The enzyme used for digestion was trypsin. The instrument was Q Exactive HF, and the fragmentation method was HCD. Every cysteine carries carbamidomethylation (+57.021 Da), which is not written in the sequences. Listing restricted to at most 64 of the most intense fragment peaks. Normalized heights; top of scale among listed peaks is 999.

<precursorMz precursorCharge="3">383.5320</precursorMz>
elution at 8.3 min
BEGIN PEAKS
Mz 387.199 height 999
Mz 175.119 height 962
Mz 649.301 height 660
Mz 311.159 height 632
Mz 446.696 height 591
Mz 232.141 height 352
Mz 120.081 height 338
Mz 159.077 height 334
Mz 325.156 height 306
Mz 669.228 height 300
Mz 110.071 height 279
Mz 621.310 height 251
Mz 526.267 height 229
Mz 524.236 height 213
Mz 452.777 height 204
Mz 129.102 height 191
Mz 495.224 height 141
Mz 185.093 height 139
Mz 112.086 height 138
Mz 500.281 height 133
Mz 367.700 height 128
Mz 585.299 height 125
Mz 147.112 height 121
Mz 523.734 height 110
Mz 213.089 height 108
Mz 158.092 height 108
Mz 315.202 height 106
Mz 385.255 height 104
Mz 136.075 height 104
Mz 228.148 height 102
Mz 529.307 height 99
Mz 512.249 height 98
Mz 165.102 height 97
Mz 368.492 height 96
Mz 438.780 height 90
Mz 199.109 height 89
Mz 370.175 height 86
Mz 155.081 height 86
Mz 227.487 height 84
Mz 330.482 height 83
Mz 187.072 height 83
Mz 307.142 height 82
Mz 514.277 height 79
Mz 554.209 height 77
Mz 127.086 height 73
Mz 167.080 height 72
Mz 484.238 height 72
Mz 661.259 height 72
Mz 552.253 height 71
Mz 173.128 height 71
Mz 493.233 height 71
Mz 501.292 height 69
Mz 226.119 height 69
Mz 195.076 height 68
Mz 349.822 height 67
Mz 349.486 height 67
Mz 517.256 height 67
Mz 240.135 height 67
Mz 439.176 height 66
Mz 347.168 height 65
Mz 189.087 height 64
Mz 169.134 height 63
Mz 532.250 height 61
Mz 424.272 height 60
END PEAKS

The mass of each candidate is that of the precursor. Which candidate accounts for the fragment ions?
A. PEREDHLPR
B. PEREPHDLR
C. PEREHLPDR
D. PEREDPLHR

The answer is C.

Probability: 99%
Fragment annotation: {"y1+": 175.119, "y3+": 387.199, "y4+": 500.281, "y8++": 526.267, "b4+": 512.249, "b5+": 649.301, "b5++": 325.156, "y1-NH3+": 158.092, "y3-NH3+": 370.175, "y8-H2O++": 517.256, "b4-NH3+": 495.224, "a2+": 199.109, "a5+": 621.310, "int(EREH)": 552.253, "imm H": 110.071, "imm R-NH3": 112.086}